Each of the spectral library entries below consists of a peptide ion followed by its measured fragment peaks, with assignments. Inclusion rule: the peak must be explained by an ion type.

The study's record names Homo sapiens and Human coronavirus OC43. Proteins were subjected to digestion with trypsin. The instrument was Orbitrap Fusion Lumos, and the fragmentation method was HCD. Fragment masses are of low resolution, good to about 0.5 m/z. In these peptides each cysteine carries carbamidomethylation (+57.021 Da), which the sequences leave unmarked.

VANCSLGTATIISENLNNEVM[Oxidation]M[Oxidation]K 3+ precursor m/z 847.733
441.14   1.00 <y3>,
535.77   0.38 <b11-H2O++>,
540.17   0.44 <y4>,
651.21   0.29 <y5-H2O>,
669.23   0.33 <y5>,
702.27   0.33 <b7>,
783.27   0.29 <y6>,
857.34   0.25 <b9-NH3>,
880.23   0.50 <b17++>,
897.33   0.84 <y7>,
975.36   0.33 <b10>,
1010.62   0.44 <y8>,
1124.45   0.33 <y9>,
1253.51   0.23 <y10>,
1340.59   0.69 <y11>,
1341.59   0.27 <y11 M+1>
Confidence: 0.99

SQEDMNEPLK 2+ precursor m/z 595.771
129.19   0.08 <y1-H2O>,
147.15   0.11 <y1>,
188.20   0.06 <a2>,
198.15   0.03 <b2-H2O>,
199.13   0.10 <b2-NH3>,
216.18   0.49 <b2>,
260.25   0.06 <y2>,
328.21   0.05 <b3-NH3>,
339.21   0.04 <y3-H2O>,
345.30   0.07 <b3>,
357.28   0.44 <y3>,
358.23   0.07 <y3 M+1>,
443.13   0.02 <b4-NH3>,
460.17   0.03 <b4>,
468.27   0.06 <y4-H2O>,
486.41   0.10 <y4>,
487.44   0.02 <y4 M+1>,
543.59   0.12 <y9-H2O++>,
586.98   0.09 <precursor-H2O++>,
600.32   0.13 <y5>,
601.26   0.03 <y5 M+1>,
731.55   0.23 <y6>,
829.39   0.03 <y7-NH3>,
846.38   0.37 <y7>,
847.54   0.05 <y7 M+1>,
957.45   0.09 <y8-H2O>,
975.65   1.00 <y8>,
1086.64   0.14 <y9-NH3>
Confidence: 0.99

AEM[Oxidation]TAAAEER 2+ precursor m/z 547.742
173.17   0.46 <a2>,
175.33   0.21 <y1>,
201.15   0.44 <b2>,
348.15   0.13 <b3>,
431.28   0.15 <b4-H2O>,
433.07   0.17 <y3>,
449.26   0.14 <b4>,
504.24   0.54 <y4>,
520.07   0.13 <b5>,
575.27   0.81 <y5>,
576.29   0.23 <y5 M+1>,
646.46   0.86 <y6>,
747.44   1.00 <y7>,
748.37   0.13 <y7 M+1>
Confidence: 0.99

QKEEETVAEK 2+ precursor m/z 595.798
129.23   0.13 <y1-H2O>,
147.03   0.08 <y1>,
239.28   0.14 <b2-H2O>,
240.12   0.14 <b2-NH3>,
276.34   0.14 <y2>,
347.39   0.14 <y3>,
515.36   0.13 <b4>,
547.23   0.17 <y5>,
587.13   1.00 <precursor-H2O++>,
934.47   0.20 <y8>
Confidence: 0.99